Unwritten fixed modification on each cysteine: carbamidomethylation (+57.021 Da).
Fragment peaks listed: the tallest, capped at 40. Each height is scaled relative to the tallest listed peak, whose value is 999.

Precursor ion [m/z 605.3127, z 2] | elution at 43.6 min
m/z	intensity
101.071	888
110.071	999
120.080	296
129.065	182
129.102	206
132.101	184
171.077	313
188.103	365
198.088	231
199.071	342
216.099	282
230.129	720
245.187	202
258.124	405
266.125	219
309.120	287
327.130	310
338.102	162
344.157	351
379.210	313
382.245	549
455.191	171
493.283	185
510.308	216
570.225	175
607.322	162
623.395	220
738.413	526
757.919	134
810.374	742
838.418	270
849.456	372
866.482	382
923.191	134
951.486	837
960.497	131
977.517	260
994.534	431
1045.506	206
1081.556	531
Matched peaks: 132.101 y1 +L; 245.187 y2 +L; 382.245 y3 +H; 510.308 y4 +Q; 623.395 y5 +L; 738.413 y6 +D; 866.482 y7 +Q; 994.534 y8 +Q; 1081.556 y9 +S; 216.099 b2 +QS; 344.157 b3 +Q; 493.283 y4-NH3; 849.456 y7-NH3; 977.517 y8-NH3; 198.088 b2-H2O; 199.071 b2-NH3; 327.130 b3-NH3; 455.191 b4-NH3; 570.225 b5-NH3; 810.374 b7-H2O; 101.071 a1; 188.103 a2; 266.125 int QH; 379.210 int LQH; 110.071 imm. H
Proposed peptides:
1. QSQQDLQHLL 99%
Mods: none; Calculated monoisotopic mass: 1208.6149 Da; Error: -3.4 ppm; Bonds covered: 9 of 9; Organism: Homo sapiens; Precursor neutral mass: 1208.611 Da; Order not shown by the fragments: none

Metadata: Source species: Homo sapiens. The spectra were recorded with HCD fragmentation.